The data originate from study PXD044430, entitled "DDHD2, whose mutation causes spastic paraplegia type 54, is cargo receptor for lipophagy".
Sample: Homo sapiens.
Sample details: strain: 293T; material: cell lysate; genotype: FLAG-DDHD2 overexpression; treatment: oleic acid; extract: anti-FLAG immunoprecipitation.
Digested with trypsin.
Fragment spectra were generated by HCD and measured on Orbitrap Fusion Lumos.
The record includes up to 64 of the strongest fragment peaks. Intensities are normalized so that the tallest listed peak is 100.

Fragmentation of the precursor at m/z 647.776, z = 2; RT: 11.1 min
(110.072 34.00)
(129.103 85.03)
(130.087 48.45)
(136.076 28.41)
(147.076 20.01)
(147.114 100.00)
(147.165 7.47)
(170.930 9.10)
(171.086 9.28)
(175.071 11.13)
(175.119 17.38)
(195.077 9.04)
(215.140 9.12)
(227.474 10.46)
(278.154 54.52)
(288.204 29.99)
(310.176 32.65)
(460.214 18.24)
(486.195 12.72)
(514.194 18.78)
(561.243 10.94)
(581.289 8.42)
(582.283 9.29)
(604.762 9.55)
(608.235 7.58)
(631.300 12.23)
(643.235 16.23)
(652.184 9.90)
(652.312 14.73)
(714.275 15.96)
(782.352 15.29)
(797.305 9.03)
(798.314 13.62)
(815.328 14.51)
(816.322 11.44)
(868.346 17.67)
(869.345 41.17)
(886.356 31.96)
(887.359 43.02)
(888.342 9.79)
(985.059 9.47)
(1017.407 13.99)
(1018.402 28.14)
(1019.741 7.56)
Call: SSSDHEATAMMK
ID confidence: 0.99
Mods: none
Calculated monoisotopic mass: 1293.5329 Da
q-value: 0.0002
Organism: Homo sapiens
Measured neutral mass: 1293.537 Da
Order not shown by the fragments: S3-H5
Matched peaks: immonium H (110.072), y1-18 (129.103), y1-17 (130.087), a2 (147.076), y1 (147.114), b2 (175.071), y2 (278.154), a5 (486.195), b5 (514.194), y5 (581.289), b6 (643.235), y6 (652.312), b7 (714.275), b8-18 (797.305), b8 (815.328), b9-18 (868.346), b9 (886.356), b10 (1017.407)